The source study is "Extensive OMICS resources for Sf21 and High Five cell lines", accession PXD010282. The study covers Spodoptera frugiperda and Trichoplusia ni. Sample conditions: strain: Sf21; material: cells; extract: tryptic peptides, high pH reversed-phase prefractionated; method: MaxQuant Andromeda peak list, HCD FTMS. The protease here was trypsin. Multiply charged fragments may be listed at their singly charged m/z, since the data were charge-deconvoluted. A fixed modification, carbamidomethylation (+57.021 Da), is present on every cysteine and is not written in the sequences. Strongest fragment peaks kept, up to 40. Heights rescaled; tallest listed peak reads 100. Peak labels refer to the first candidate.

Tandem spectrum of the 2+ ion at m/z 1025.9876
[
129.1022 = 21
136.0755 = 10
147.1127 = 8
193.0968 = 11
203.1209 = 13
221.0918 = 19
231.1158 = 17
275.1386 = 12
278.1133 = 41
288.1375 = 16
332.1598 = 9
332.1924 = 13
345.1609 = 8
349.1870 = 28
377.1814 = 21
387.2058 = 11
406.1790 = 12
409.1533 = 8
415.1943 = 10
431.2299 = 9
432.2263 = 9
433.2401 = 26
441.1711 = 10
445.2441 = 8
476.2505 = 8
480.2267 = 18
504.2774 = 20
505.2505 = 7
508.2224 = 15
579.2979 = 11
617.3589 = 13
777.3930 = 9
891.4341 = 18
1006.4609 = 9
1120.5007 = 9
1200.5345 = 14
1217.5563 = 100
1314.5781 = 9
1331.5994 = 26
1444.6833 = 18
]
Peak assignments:
| m/z | ion |
|---|---|
| 147.1127 | y1 +K |
| 332.1924 | y3 +GQ |
| 433.2401 | y4 +T |
| 504.2774 | y5 +A |
| 617.3589 | y6 +L |
| 777.3930 | y7 +C |
| 891.4341 | y8 +N |
| 1006.4609 | y9 +D |
| 1120.5007 | y10 +N |
| 1217.5563 | y11 +P |
| 1331.5994 | y12 +N |
| 1444.6833 | y13 +L |
| 221.0918 | b2 +GY |
| 278.1133 | b3 +G |
| 377.1814 | b4 +V |
| 508.2224 | b5 +M |
| 129.1022 | y1-H2O |
| 1200.5345 | y11-NH3 |
| 1314.5781 | y12-NH3 |
| 193.0968 | a2 |
| 349.1870 | a4 |
| 480.2267 | a5 |
| 203.1209 | internal-VM-CO |
| 231.1158 | internal-VM |
| 288.1375 | internal-GVM |
| 345.1609 | internal-CLA |
| 387.2058 | internal-GVMV |
| 441.1711 | internal-NPND |
| 136.0755 | imm Y |
Proposed peptide: GYGVMVLNPNDNCLATGQK [0.99]
Modified residues: only the fixed ones
Formula: C86H139N25O29S2
Monoisotopic mass: 2049.9612 Da
Precursor error: -0.3 ppm
Matched intensity: 84%
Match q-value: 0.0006
Precursor neutral mass: 2049.961 Da
Order not fixed by the main ion series: G1-Y2, G17-Q18